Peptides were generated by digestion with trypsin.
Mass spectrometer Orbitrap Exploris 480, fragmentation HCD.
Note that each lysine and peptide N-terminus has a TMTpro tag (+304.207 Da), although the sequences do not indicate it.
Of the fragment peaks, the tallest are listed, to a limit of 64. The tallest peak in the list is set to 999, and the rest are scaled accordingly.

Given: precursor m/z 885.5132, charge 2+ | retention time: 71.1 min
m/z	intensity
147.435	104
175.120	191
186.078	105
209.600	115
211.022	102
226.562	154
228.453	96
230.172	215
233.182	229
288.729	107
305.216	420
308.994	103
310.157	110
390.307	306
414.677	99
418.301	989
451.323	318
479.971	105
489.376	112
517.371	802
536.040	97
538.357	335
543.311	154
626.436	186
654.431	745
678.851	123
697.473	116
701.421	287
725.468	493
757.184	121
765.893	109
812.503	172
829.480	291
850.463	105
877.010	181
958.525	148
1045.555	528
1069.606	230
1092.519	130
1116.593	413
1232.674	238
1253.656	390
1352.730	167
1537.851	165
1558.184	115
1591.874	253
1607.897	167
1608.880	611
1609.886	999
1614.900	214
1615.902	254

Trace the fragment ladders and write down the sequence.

From precursor m/z 885.5132 and charge 2+, the neutral mass comes to 1769.012 Da.

The y ladder begins at 19.018 (water plus a proton) and is read from the C-terminus:
y1 451.323: +432.305 = K(+304.21)
y2 538.357: +87.034 = S
y3 701.421: +163.064 = Y
y4 829.480: +128.059 = Q
y5 958.525: +129.045 = E
y6 1045.555: +87.030 = S
y7 1116.593: +71.038 = A
y8 1253.656: +137.063 = H
y9 1352.730: +99.074 = V
Between the last y ion and the whole peptide (MH+): 417.29 = L/I with the terminal +304.21

b ladder from the N-terminus, baseline proton = 1.007:
b1 418.301: +417.294 = L/I with the terminal +304.21
b2 517.371: +99.070 = V
b3 654.431: +137.060 = H
b4 725.468: +71.037 = A
b5 812.503: +87.035 = S
b7 1069.606: +257.103 = a gap (could be A + W, or E + Q, in either order)
b8 1232.674: +163.068 = Y
Spacing between the final b ion and MH+ minus water: 519.33 = a gap (could be K(+304.21) + S, in either order)

The peptide LVHASEQYSK is the match, with a theoretical mass of 1768.997 Da. The ladders do not distinguish L from I.

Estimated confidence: high
Interpreted peaks: 305.216 is tag ion, 390.307 is a1, 418.301 is b1, 451.323 is y1, 489.376 is a2, 517.371 is b2, 538.357 is y2, 626.436 is a3, 654.431 is b3, 697.473 is a4, 701.421 is y3, 725.468 is b4, 812.503 is b5, 829.480 is y4, 958.525 is y5, 1045.555 is y6, 1069.606 is b7, 1116.593 is y7, 1232.674 is b8, 1253.656 is y8, 1352.730 is y9